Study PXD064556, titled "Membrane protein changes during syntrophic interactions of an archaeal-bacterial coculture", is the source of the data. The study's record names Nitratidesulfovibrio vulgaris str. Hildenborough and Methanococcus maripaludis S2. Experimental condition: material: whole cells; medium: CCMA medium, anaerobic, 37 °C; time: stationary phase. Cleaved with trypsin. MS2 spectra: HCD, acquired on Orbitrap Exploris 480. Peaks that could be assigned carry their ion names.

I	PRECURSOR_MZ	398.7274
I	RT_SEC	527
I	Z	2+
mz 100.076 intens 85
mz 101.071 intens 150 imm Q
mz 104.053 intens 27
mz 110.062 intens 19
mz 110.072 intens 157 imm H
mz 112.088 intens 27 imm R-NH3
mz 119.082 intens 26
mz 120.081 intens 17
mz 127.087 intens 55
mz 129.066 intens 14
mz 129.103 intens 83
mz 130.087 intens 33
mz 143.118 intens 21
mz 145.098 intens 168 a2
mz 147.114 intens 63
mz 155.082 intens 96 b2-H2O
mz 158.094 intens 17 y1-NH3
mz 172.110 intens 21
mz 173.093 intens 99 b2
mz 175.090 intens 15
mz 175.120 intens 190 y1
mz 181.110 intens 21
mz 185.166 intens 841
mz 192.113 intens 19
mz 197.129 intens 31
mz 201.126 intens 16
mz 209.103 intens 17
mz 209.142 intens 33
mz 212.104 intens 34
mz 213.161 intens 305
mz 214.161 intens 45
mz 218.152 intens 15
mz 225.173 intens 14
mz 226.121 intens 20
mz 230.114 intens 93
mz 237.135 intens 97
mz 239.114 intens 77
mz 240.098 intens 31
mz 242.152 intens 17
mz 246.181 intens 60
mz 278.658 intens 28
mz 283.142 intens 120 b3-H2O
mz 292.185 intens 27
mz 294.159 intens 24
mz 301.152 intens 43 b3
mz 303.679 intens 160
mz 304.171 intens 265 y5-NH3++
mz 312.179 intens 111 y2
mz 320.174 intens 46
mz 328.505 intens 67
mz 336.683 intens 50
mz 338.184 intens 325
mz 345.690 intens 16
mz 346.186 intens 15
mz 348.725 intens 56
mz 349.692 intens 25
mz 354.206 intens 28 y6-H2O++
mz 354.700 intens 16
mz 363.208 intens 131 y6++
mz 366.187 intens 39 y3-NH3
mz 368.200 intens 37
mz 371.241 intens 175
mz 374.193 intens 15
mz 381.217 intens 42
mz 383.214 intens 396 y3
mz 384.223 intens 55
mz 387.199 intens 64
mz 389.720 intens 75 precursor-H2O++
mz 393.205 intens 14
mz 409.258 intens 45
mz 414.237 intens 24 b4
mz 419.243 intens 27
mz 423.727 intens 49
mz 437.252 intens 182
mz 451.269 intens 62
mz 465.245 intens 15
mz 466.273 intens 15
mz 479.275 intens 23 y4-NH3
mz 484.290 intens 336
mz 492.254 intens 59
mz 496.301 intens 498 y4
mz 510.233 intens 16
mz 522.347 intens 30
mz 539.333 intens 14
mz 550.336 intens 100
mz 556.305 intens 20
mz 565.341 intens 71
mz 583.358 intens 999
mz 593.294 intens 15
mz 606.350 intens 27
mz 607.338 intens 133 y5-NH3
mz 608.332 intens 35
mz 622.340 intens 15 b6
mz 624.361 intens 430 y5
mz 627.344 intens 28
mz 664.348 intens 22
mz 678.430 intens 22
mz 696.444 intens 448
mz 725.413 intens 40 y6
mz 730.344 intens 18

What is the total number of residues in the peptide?
The peptide has 7 residues.

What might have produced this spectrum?
* ATQIAHR (99%)

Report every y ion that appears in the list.
y1, y2, y3, y4, y5 and y6.

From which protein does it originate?
Large ribosomal subunit protein uL13 (rplM, Q728T4, Nitratidesulfovibrio vulgaris), residues 29 to 35.

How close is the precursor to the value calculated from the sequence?
Compared with the calculated m/z (398.7248), the error amounts to +6.4 ppm.